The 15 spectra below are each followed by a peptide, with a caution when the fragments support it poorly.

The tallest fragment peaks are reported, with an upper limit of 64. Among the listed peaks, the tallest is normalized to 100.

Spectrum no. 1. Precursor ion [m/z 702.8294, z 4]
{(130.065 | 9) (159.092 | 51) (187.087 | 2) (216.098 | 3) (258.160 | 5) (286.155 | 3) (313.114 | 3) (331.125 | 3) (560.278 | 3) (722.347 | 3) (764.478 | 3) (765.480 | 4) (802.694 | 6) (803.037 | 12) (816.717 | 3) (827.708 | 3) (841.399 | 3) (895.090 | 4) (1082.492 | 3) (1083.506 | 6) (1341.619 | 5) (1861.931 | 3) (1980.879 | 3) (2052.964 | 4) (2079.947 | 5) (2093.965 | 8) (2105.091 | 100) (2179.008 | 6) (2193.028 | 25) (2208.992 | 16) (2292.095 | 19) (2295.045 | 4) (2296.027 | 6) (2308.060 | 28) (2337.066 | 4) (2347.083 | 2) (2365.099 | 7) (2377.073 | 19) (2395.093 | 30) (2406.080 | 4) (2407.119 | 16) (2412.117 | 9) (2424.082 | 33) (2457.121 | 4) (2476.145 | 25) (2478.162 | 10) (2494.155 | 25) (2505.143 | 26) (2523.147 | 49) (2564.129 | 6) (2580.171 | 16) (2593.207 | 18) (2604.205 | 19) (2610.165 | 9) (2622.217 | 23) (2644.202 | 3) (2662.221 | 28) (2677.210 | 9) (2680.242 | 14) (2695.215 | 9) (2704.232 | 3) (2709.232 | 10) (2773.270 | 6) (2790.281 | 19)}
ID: none found

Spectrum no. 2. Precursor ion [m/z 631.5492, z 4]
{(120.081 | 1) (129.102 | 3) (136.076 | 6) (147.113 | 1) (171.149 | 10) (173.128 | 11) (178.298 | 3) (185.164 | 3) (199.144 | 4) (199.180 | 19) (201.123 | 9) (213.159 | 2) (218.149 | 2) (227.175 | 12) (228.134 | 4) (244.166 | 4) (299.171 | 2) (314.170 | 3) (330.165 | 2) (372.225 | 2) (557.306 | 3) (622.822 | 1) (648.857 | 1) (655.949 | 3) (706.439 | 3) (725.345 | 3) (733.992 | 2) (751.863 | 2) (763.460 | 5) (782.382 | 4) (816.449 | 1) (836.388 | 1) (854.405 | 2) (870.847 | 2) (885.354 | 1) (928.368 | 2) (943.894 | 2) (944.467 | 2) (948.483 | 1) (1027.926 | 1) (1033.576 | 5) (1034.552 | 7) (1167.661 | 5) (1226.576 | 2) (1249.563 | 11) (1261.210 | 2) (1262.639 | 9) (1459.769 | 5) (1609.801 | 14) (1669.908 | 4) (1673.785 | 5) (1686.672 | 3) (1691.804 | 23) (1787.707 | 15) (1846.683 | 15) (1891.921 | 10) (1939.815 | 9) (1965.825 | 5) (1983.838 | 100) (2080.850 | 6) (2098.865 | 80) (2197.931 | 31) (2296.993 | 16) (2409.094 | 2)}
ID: ILVVDPVTSEHELTC[Carbamidomethyl]QAEGYPK with a calcium ion in place of two protons (+37.947 Da) (unlocalised) [40%]
Annotation: 129.102 = y1-H2O; 136.076 = immonium Y; 147.113 = y1; 171.149 = internal VV-CO; 173.128 = internal VT-CO; 185.164 = internal LV-CO; 199.144 = internal VV; 199.180 = a2; 201.123 = internal VT; 213.159 = internal LV; 227.175 = b2; 244.166 = y2; 314.170 = internal VVD; 885.354 = y15-H2O^2+; 943.894 = y16^2+; 1686.672 = y14; 1787.707 = y15; 1965.825 = y17-H2O; 1983.838 = y17; 2080.850 = y18-H2O; 2098.865 = y18; 2197.931 = y19; 2296.993 = y20

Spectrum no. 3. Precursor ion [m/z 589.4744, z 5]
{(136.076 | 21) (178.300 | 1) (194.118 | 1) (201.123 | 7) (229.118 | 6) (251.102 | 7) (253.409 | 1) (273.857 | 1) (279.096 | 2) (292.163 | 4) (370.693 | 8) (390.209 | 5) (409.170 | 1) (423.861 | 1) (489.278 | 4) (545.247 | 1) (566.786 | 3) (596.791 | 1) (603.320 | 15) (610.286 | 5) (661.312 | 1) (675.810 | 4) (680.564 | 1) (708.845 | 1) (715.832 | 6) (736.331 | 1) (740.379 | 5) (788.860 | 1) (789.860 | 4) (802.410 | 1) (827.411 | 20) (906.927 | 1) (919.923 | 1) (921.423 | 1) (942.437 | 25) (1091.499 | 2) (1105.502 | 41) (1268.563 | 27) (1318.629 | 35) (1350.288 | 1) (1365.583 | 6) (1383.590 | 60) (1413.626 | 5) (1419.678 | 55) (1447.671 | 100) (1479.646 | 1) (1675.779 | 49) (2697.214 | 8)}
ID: VEQIAAIAQELNELDYYDSHNVNTR with a calcium ion in place of two protons (+37.947 Da) (unlocalised) [90%]
Annotation: 136.076 = immonium Y; 201.123 = a2; 229.118 = b2; 251.102 = internal DY-CO; 279.096 = internal DY; 370.693 = y6^2+; 390.209 = y3; 489.278 = y4; 603.320 = y5; 740.379 = y6; 827.411 = y7; 942.437 = y8; 1091.499 = b10; 1105.502 = y9; 1268.563 = y10; 1318.629 = b12; 1365.583 = y11-H2O; 1383.590 = y11; 1413.626 = y24-H2O^2+; 1419.678 = a13; 1447.671 = b13; 1479.646 = y12-NH3; 1675.779 = b15; 2697.214 = y23-H2O

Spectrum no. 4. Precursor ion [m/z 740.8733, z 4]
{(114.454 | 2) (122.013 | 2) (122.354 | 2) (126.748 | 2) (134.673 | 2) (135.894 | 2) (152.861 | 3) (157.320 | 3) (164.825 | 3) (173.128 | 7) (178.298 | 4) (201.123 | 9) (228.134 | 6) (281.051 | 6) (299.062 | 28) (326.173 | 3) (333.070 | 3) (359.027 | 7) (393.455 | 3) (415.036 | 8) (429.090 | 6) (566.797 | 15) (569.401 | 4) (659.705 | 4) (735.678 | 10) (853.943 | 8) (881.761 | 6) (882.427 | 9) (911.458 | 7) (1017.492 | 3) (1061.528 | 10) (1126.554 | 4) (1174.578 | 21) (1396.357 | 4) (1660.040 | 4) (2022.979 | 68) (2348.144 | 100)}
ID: SLVQANPEVAMDSIIHMTQH[Carbamidomethyl]ISPTQR [15%]; alternatively SLVQANPEVAMDSIIH[Carbamidomethyl]MTQHISPTQR [10%]; alternatively SLVQANPEVAMDSIIHM[Carbamidomethyl]TQHISPTQR [5%]
The peaks do not settle the modification site.
Annotation under the best match: 173.128 = a2; 201.123 = b2; 228.134 = internal VQ; 326.173 = internal PEV; 1061.528 = y18^2+; 1174.578 = y20^2+; 2022.979 = y17; 2348.144 = y20

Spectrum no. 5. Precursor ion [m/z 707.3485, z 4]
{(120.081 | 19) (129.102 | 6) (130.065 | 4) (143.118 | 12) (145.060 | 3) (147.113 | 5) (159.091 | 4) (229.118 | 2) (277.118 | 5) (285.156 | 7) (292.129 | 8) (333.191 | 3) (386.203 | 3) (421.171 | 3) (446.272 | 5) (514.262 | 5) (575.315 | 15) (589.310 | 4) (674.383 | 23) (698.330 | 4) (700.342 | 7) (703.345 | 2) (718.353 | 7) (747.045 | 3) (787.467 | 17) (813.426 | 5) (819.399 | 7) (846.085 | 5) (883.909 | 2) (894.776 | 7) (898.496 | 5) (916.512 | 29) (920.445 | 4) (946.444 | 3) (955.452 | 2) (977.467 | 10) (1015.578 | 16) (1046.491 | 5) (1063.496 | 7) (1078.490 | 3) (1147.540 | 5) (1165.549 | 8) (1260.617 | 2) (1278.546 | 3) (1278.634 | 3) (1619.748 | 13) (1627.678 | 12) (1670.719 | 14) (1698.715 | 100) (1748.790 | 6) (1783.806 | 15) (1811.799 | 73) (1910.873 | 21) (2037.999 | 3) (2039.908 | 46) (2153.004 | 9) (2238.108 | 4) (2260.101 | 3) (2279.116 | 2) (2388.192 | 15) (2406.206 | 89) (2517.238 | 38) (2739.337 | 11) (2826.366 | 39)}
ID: SGFEPASLKEEVGEEAIVELVENGKK with a calcium ion in place of two protons (+37.947 Da) (unlocalised) [90%]
Annotation: 120.081 = immonium F; 129.102 = y1-H2O; 145.060 = b2; 147.113 = y1; 229.118 = internal EV; 277.118 = internal FE; 292.129 = b3; 421.171 = b4; 446.272 = y4; 575.315 = y5; 674.383 = y6; 787.467 = y7; 894.776 = y24^3+; 898.496 = y8-H2O; 916.512 = y8; 946.444 = y17-H2O^2+; 955.452 = y17^2+; 1015.578 = y9; 1627.678 = b15; 1670.719 = a16; 1698.715 = b16; 1783.806 = a17; 1811.799 = b17; 1910.873 = b18; 2037.999 = y18; 2039.908 = b19; 2153.004 = b20; 2238.108 = y20; 2388.192 = y22-H2O; 2406.206 = y22; 2517.238 = y23-H2O; 2739.337 = y25; 2826.366 = parent

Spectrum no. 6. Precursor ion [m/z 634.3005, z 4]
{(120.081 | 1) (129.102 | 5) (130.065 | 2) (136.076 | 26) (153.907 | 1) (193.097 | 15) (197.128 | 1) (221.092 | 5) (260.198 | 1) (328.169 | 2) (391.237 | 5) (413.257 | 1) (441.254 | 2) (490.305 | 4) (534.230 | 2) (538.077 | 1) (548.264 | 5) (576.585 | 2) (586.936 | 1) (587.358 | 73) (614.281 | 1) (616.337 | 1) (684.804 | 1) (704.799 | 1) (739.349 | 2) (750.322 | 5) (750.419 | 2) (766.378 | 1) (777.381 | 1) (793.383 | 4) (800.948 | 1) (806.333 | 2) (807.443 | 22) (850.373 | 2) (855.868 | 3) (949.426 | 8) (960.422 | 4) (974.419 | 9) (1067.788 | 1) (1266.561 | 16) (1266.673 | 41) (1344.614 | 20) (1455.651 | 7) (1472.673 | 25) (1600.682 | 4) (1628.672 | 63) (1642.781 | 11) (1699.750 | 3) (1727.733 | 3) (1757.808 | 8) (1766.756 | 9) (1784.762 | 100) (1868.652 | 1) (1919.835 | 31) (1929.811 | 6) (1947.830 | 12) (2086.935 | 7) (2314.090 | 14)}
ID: GYVKDVDDGLQAAEEVGYPVMIK plus a calcium ion in place of two protons (+37.947 Da), site not determined [90%]
Annotation: 129.102 = y1-H2O; 136.076 = immonium Y; 193.097 = a2; 197.128 = internal PV; 221.092 = b2; 260.198 = y2; 328.169 = internal PVM; 391.237 = y3; 441.254 = internal PVMI; 490.305 = y4; 587.358 = y5; 750.322 = b14^2+; 750.419 = y6; 777.381 = b7; 793.383 = y14^2+; 806.333 = b15-NH3^2+; 807.443 = y7; 855.868 = b16-NH3^2+; 949.426 = b9; 974.419 = b18^2+; 1344.614 = y12; 1455.651 = y13-NH3; 1472.673 = y13; 1600.682 = a15; 1628.672 = b15; 1642.781 = y15; 1699.750 = a16; 1727.733 = b16; 1757.808 = y16; 1766.756 = b17-H2O; 1784.762 = b17; 1919.835 = a18; 1929.811 = b18-H2O; 1947.830 = b18; 2086.935 = y19; 2314.090 = y21

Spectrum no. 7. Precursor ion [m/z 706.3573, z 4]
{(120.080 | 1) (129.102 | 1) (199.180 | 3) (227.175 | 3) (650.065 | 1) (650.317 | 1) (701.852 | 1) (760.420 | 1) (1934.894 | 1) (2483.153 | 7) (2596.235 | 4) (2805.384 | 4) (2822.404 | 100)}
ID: LILPVGPAGGNQMLEQYDKLQDGSIK plus a calcium ion in place of two protons (+37.947 Da), site not determined [40%]
Annotation: 129.102 = y1-H2O; 199.180 = a2; 227.175 = b2; 701.852 = parent-H2O^4+; 760.420 = y7; 1934.894 = b18; 2483.153 = y23; 2596.235 = y24; 2822.404 = parent

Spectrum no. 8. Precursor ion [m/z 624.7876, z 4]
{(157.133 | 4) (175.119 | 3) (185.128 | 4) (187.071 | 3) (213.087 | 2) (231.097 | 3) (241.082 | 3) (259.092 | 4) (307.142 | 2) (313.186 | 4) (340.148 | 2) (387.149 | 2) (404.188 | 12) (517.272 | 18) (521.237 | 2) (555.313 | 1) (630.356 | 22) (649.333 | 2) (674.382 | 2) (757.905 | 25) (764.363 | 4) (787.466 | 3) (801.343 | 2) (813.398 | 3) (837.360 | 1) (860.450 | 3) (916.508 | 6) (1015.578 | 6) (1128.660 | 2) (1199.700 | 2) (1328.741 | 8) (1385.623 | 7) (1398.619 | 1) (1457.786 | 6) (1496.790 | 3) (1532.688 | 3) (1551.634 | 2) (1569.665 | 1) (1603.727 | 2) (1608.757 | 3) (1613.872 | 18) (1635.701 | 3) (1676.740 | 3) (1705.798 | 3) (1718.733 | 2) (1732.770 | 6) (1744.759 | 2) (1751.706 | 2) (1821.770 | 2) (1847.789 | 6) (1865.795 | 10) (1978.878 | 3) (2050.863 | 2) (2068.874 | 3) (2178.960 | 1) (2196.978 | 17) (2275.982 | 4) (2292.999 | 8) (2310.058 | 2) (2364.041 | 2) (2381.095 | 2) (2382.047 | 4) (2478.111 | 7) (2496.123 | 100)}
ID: DAIPENLPPLTADFAEDKDVC[Carbamidomethyl]K with a calcium ion in place of two protons (+37.947 Da); the site is not settled [90%]
Annotation: 187.071 = b2; 307.142 = y2; 521.237 = y4; 649.333 = y5; 764.363 = y6; 1385.623 = b13; 1398.619 = y12; 1532.688 = b14; 1603.727 = b15; 1608.757 = y14; 1705.798 = y15; 1732.770 = b16; 1847.789 = b17; 2178.960 = y19-H2O; 2196.978 = y19; 2310.058 = y20; 2381.095 = y21; 2496.123 = parent

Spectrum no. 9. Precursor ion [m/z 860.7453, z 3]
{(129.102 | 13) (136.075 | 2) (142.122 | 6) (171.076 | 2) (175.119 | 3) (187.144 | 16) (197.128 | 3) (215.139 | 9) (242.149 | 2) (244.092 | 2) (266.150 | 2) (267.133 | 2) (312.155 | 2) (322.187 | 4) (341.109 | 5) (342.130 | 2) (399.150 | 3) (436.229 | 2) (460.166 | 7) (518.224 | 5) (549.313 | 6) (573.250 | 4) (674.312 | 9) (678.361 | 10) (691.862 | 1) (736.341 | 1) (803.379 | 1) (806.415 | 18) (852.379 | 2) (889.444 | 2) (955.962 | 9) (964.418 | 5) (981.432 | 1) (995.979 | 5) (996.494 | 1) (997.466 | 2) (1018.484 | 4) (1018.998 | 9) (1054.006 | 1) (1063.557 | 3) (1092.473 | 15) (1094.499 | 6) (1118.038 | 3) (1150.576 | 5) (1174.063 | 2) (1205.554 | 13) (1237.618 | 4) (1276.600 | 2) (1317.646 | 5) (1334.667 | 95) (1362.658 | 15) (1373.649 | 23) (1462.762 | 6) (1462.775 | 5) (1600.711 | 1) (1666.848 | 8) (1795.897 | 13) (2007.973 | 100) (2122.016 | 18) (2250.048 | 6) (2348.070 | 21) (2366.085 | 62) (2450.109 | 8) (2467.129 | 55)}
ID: ITS[Formyl]ENPDEGFKPSSGTVQELNFR [90%]
Annotation: 175.119 = y1; 187.144 = a2; 197.128 = b2-H2O; 215.139 = b2; 244.092 = internal EN; 312.155 = b3-H2O; 322.187 = y2; 342.130 = internal PDE; 399.150 = internal PDEG; 436.229 = y3; 460.166 = internal TS[Formyl]EN; 549.313 = y4; 573.250 = b5; 674.312 = internal PDEGFK; 678.361 = y5; 806.415 = y6; 889.444 = y16-H2O^2+; 955.962 = y17^2+; 995.979 = y18-NH3^2+; 1063.557 = y9; 1150.576 = y10; 1237.618 = y11; 1317.646 = y12-NH3; 1334.667 = y12; 1462.762 = y13; 1666.848 = y15; 1795.897 = y16; 2007.973 = y18; 2122.016 = y19; 2348.070 = y21-H2O; 2366.085 = y21; 2450.109 = y22-NH3; 2467.129 = y22

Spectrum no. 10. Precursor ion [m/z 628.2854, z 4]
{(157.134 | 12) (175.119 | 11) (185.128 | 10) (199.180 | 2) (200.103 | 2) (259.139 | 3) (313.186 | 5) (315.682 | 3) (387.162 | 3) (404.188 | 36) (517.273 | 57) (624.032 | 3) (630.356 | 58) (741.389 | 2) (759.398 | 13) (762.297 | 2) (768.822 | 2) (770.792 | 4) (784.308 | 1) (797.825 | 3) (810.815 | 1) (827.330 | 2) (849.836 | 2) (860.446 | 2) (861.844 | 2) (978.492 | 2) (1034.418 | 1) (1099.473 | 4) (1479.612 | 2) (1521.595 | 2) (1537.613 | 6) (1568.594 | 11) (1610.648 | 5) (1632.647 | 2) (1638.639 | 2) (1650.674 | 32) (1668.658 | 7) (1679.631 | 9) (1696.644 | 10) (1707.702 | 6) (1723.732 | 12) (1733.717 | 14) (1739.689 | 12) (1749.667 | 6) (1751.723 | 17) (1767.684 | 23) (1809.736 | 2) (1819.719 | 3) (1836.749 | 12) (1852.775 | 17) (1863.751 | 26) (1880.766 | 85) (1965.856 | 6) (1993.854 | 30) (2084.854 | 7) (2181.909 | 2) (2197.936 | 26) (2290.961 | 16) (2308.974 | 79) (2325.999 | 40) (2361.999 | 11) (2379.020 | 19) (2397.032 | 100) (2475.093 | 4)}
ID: IAQLEEELEEEQGNTELINDR plus a calcium ion in place of two protons (+37.947 Da), site not determined [90%]
Annotation: 157.134 = a2; 175.119 = y1; 185.128 = b2; 200.103 = internal AQ; 259.139 = y4^2+; 313.186 = b3; 315.682 = y5^2+; 387.162 = y3-NH3; 404.188 = y3; 517.273 = y4; 624.032 = parent-NH3^4+; 630.356 = y5; 741.389 = y6-H2O; 759.398 = y6; 860.446 = y7; 1034.418 = y17-NH3^2+; 1099.473 = y18^2+; 1479.612 = b12; 1650.674 = b14; 1723.732 = a15; 1733.717 = b15-H2O; 1751.723 = b15; 1809.736 = y15-NH3; 1852.775 = a16; 1863.751 = b16-NH3; 1880.766 = b16; 1965.856 = a17; 1993.854 = b17; 2084.854 = y17; 2197.936 = y18; 2308.974 = y19-NH3; 2325.999 = y19; 2379.020 = y20-H2O; 2397.032 = y20

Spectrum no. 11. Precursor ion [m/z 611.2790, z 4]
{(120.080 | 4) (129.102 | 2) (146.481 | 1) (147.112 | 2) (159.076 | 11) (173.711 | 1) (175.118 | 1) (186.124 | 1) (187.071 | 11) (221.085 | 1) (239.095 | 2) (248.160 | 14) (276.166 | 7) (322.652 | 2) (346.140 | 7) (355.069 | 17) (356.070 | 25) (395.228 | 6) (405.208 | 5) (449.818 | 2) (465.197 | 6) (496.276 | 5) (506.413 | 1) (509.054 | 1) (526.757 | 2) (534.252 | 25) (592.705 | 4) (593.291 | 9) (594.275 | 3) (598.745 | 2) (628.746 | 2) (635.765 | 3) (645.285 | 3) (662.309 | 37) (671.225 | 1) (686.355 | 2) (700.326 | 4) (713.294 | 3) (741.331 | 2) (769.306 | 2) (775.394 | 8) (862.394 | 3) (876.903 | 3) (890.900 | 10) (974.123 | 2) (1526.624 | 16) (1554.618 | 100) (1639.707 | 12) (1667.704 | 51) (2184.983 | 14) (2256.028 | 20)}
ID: DAASLESQLQDTQELLQEETR with a calcium ion in place of two protons (+37.947 Da) (unlocalised) [40%]
Annotation: 159.076 = a2; 175.118 = y1; 187.071 = b2; 276.166 = y2; 322.652 = y5-H2O^2+; 405.208 = y3; 534.252 = y4; 645.285 = y5-NH3; 662.309 = y5; 775.394 = y6; 1526.624 = a14; 1554.618 = b14; 1639.707 = a15; 1667.704 = b15; 2184.983 = y18; 2256.028 = y19

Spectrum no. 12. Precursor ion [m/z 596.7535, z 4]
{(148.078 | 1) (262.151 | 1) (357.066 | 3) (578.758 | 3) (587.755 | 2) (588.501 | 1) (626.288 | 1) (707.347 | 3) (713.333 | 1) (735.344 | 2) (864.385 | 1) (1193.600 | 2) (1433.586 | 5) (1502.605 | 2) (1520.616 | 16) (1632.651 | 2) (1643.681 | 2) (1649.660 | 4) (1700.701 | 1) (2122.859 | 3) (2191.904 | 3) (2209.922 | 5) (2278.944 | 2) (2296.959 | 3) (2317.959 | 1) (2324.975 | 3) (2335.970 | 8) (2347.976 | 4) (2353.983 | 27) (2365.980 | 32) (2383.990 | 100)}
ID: no reliable match

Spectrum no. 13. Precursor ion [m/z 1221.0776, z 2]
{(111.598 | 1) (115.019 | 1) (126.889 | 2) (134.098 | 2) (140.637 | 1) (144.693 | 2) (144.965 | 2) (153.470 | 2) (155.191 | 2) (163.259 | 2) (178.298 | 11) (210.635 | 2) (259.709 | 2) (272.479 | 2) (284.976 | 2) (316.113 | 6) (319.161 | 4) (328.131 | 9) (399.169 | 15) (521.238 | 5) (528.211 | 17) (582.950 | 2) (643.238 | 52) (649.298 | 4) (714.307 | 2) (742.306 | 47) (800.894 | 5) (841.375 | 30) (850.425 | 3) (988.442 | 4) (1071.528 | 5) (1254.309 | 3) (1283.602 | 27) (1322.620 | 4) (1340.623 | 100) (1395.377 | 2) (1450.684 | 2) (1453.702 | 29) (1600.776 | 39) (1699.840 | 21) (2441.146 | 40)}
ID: C[Pyro-carbamidomethyl]LAAEDVVFIGPDTHAIQAMGDK [70%]
Annotation: 316.113 = internal AED; 319.161 = y3; 328.131 = b3; 399.169 = b4; 521.238 = y5; 528.211 = b5; 643.238 = b6; 649.298 = y6; 714.307 = a7; 742.306 = b7; 800.894 = y15^2+; 841.375 = b8; 850.425 = y16^2+; 988.442 = b9; 1071.528 = y10; 1283.602 = y12; 1322.620 = y13-H2O; 1340.623 = y13; 1453.702 = y14; 1600.776 = y15; 1699.840 = y16; 2441.146 = parent

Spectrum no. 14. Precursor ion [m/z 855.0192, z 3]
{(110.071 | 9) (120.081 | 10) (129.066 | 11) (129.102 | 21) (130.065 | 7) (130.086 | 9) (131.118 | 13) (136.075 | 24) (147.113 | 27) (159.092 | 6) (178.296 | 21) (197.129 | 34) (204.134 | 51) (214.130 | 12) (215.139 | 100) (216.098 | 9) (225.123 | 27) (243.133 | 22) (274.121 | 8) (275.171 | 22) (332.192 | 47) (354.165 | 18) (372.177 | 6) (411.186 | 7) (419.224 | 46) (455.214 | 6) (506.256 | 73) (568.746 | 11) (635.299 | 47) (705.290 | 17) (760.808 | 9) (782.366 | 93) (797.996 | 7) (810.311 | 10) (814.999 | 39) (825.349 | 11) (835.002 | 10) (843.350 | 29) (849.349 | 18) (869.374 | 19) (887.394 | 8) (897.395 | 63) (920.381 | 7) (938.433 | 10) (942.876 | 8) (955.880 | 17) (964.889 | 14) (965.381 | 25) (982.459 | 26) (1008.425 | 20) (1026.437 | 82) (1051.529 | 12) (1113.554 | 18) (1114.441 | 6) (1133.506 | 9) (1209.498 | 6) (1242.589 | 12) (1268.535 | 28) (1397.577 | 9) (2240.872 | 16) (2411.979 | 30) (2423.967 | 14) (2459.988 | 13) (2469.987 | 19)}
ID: EIETYHNLLEGGQEDFESSGAGK, carrying an iron(III) ion in place of three protons (+52.911 Da) at an undetermined site [90%]
Annotation: 110.071 = immonium H; 120.081 = immonium F; 129.066 = internal GA; 129.102 = y1-H2O; 130.086 = y1-NH3; 136.075 = immonium Y; 147.113 = y1; 204.134 = y2; 215.139 = a2; 216.098 = internal SGA; 225.123 = b2-H2O; 243.133 = b2; 275.171 = y3; 332.192 = y4; 354.165 = b3-H2O; 372.177 = b3; 419.224 = y5; 455.214 = b4-H2O; 506.256 = y6; 568.746 = y11-H2O^2+; 635.299 = y7; 782.366 = y8; 849.349 = parent-NH3^3+; 869.374 = b7-H2O; 887.394 = b7; 897.395 = y9; 955.880 = b16-H2O^2+; 982.459 = b8-H2O; 1008.425 = y10-H2O; 1026.437 = y10; 1113.554 = b9; 1268.535 = y13

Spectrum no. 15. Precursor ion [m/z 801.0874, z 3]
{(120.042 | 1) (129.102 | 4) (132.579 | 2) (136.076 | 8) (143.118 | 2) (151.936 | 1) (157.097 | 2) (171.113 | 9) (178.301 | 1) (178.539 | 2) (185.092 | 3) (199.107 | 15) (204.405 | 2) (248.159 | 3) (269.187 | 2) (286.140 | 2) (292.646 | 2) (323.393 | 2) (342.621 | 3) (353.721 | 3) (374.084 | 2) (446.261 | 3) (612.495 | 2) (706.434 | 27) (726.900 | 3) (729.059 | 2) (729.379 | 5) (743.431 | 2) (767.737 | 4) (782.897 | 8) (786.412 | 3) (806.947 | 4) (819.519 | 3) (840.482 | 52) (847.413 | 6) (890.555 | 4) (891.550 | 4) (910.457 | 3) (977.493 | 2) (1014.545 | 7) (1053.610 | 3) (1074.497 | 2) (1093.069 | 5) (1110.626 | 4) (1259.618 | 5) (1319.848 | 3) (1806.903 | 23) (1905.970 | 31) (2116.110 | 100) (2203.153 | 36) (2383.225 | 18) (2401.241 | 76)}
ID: TPSPLVLEGTIEQSSPPLSPTTK with a sodium ion in place of a proton (+21.982 Da); the site is not settled [90%]
Annotation: 129.102 = y1-H2O; 157.097 = internal PS-CO; 171.113 = a2; 185.092 = internal PS; 199.107 = b2; 248.159 = y2; 286.140 = b3; 446.261 = y4; 743.431 = y7; 782.897 = y15^2+; 840.482 = y8; 847.413 = y16^2+; 1014.545 = y10; 1093.069 = y21-H2O^2+; 1806.903 = y17; 1905.970 = y18; 2116.110 = y20; 2203.153 = y21; 2401.241 = parent

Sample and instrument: The sample material stems from Homo sapiens. Protein cleavage by trypsin. Data were collected on Orbitrap Fusion Lumos. Fragment peaks have been charge-reduced to 1+ wherever their charge could be determined.